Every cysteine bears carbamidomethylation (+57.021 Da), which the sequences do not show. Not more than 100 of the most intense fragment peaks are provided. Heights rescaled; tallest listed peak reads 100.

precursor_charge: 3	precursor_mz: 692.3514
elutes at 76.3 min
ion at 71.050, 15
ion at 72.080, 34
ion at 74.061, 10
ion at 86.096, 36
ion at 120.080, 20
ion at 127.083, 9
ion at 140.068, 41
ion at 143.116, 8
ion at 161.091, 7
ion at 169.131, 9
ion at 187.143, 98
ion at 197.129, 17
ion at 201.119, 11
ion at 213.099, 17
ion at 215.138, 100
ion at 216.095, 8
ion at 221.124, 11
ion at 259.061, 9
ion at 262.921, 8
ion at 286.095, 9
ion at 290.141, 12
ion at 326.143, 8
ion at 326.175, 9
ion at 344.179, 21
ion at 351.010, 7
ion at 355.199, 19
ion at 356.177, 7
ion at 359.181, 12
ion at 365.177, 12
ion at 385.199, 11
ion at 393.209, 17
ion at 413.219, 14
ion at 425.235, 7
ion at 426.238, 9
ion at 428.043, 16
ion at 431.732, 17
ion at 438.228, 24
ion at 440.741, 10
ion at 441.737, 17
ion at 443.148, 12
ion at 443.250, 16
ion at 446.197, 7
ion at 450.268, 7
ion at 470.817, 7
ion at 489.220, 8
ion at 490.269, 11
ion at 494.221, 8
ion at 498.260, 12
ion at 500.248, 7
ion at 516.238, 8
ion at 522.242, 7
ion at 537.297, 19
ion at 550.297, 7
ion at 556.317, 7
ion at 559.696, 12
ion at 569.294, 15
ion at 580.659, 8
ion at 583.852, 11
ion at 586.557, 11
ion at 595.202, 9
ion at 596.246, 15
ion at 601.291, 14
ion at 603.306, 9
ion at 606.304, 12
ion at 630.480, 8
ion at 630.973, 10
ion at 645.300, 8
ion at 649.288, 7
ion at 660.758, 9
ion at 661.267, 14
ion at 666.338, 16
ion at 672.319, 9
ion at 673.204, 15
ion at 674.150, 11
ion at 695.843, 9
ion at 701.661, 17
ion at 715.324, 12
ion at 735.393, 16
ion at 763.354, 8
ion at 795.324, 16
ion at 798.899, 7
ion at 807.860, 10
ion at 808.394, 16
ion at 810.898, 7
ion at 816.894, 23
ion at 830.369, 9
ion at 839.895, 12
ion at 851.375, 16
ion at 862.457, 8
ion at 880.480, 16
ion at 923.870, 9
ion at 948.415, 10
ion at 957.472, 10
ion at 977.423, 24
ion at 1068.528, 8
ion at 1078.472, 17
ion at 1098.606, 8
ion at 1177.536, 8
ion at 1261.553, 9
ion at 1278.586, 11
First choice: TIEVPVGTTVTFDNTSSIGH
How sure: 0.99
Chemical formula: C90H143N23O33
Mass error: +5.1 ppm
Organism: Haloferax mediterranei
Measured neutral mass: 2074.032 Da
Cleavage: one end was not made by the enzyme
Fragment annotation:
| m/z | ion |
|---|---|
| 72.080 | immonium V |
| 74.061 | a1 |
| 86.096 | immonium L/I |
| 120.080 | immonium F |
| 187.143 | a2 |
| 197.129 | b2-H2O |
| 213.099 | y2 |
| 215.138 | b2 |
| 216.095 | int(NT) |
| 326.175 | b3-H2O |
| 344.179 | b3 |
| 355.199 | int(PVGT) |
| 413.219 | y4 |
| 425.235 | b4-H2O |
| 443.250 | b4 |
| 489.220 | y9++ |
| 500.248 | y5 |
| 601.291 | y6 |
| 715.324 | y7 |
| 808.394 | y16-NH3++ |
| 816.894 | y16++ |
| 830.369 | y8 |
| 880.480 | b9-H2O |
| 977.423 | y9 |
| 1078.472 | y10 |
| 1098.606 | b11 |
| 1177.536 | y11 |
| 1261.553 | y12-NH3 |
| 1278.586 | y12 |

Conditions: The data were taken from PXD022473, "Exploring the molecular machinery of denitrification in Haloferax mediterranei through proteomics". Sample source (organism): Haloferax mediterranei ATCC 33500. Experimental condition: strain: R-4 (ATCC 33500); material: membrane fraction (detergent micelles); genotype: wild type; treatment: anaerobic with 50 mM nitrate (denitrifying); time: 6 days anaerobic incubation; medium: 20% salt water with 0.5% yeast extract; extract: Triton X-100 solubilised membrane proteins; method: reversed-phase peptide LC, positive ESI QTOF, Auto MS/MS. Digested with trypsin. The method of fragmentation was CID.